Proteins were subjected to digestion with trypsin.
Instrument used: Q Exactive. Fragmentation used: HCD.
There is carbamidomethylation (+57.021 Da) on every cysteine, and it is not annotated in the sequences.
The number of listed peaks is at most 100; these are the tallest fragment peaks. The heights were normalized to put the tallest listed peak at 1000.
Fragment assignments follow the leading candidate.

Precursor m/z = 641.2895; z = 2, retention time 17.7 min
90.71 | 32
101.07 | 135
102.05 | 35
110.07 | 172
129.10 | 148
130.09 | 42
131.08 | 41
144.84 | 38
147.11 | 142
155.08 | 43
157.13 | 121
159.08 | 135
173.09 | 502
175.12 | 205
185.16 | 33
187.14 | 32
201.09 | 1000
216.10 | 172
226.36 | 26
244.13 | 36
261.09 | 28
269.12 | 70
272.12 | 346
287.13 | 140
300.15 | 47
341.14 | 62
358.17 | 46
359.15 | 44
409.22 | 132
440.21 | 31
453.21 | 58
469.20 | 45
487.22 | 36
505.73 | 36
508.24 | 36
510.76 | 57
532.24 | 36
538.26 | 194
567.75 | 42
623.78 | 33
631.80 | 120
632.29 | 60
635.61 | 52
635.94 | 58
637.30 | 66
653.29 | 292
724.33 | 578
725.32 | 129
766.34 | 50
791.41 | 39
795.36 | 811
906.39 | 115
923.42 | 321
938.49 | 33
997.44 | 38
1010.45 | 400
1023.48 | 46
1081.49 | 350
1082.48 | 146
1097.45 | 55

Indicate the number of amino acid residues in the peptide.
A total of 12 residues.

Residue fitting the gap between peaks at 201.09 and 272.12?
Measured gap 71.03 versus residue mass 71.04: a match to alanine (A).

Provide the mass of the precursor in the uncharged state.
Neutral mass = 2 × (m/z − 1.00728) = 1280.564 Da.

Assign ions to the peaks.
y1 175.12
y3 409.22
y4 538.26
y5 653.29
y6 724.33
y7 795.36
y8 923.42
y9 1010.45
y9 2+ 505.73
y10 1081.49
b2 201.09
b3 272.12
b4 359.15
b5 487.22
y8-NH3 906.39
y8-H2O 2+ 453.21
y10-H2O 2+ 532.24
b4-H2O 341.14
b5-H2O 469.20
a2 173.09
a3 244.13
prec-H2O 2+ 632.29
int. AS-CO 131.08
int. AS 159.08
int. SQ 216.10
int. ASQ-H2O 269.12
int. ASQ 287.13
Q immonium 101.07
E immonium 102.05

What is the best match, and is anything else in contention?
AEASQAADESFR, 99%

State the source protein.
Tropomyosin (PSYICH_LOCUS13360, A0A9P0GJV2), residues 114 to 125.

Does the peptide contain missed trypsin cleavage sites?
No, none.

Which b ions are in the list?
b2, b3, b4 and b5.